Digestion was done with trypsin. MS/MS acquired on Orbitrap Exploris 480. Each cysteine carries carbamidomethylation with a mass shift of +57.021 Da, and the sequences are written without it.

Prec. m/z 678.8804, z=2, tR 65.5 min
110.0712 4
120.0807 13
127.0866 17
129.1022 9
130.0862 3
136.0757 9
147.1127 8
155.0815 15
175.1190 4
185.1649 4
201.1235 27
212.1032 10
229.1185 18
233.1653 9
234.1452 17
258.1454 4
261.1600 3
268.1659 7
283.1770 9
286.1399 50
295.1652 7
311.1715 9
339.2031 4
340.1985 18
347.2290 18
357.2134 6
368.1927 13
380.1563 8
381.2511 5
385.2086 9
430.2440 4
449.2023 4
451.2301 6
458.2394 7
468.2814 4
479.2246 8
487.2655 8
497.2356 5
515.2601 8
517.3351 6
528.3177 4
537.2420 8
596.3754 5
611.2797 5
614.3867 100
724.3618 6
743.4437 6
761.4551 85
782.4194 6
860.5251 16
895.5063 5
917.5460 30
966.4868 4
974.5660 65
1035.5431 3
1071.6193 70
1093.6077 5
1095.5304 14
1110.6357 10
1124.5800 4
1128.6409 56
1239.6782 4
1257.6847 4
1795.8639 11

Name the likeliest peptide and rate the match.
VEGPGGVFPGILSK - confident

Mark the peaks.
147.1127 y1
234.1452 y2
347.2290 y3
517.3351 y5
614.3867 y6
761.4551 y7
860.5251 y8
917.5460 y9
974.5660 y10
1071.6193 y11
1128.6409 y12
1257.6847 y13
229.1185 b2
286.1399 b3
497.2356 b6
129.1022 y1-H2O
130.0862 y1-NH3
596.3754 y6-H2O
743.4437 y7-H2O
1110.6357 y12-H2O
1239.6782 y13-H2O
479.2246 b6-H2O
201.1235 a2
258.1454 a3
127.0866 GP-CO internal
155.0815 GP internal
212.1032 GPG internal
268.1659 PGI internal
311.1715 PGGV internal
381.2511 PGIL internal
458.2394 PGGVF internal
468.2814 PGILS internal
120.0807 immonium F

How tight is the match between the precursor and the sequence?
The theoretical m/z is 678.8797, which gives an error of +1.0 ppm.

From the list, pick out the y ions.
y1, y2, y3, y5, y6, y7, y8, y9, y10, y11, y12 and y13.

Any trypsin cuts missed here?
None present.

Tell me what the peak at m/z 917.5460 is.
m/z: 917.5460 | Ion: y9 | Description: the last 9 residues (GVFPGILSK), charge 1+